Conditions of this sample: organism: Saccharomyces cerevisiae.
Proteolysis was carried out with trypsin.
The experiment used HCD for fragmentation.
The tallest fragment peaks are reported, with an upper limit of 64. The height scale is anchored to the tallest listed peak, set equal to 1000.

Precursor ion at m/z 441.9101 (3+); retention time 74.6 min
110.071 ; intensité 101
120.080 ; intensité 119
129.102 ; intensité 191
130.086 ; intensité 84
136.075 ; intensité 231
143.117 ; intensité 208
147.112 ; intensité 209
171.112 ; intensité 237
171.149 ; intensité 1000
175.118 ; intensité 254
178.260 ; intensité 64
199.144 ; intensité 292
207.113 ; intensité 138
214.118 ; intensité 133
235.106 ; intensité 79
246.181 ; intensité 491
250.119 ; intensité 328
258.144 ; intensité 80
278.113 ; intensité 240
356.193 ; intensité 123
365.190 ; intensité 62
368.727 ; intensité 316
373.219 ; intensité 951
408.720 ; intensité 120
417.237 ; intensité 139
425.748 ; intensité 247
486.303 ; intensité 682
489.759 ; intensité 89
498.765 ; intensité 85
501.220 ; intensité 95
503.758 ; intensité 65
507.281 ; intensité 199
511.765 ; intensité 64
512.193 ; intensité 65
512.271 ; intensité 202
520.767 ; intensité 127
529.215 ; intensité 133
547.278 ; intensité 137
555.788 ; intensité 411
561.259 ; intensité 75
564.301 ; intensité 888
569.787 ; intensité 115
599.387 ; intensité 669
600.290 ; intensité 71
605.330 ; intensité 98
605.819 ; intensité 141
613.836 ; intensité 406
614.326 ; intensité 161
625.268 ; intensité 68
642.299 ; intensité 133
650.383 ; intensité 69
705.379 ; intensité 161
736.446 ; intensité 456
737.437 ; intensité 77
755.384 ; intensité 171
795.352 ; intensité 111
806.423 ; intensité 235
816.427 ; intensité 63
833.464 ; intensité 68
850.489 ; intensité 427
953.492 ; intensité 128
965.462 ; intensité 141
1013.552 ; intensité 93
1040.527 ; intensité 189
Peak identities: 147.112: y1 +K; 246.181: y2 +V; 705.379: y6; 806.423: y7 +T; 953.492: y8 +F; 1040.527: y9 +S; 520.767: y9²⁺; 605.819: y11²⁺ +GL; 171.112: b2 +IG; 129.102: y1-H2O; 130.086: y1-NH3; 511.765: y9-H2O²⁺; 143.117: a2; 120.080: imm. F
Top candidate: IGLSFTTDKDVK (99%)
Modifications: none | Elemental formula: C59H98N14O20 | Mass error: +0.2 ppm | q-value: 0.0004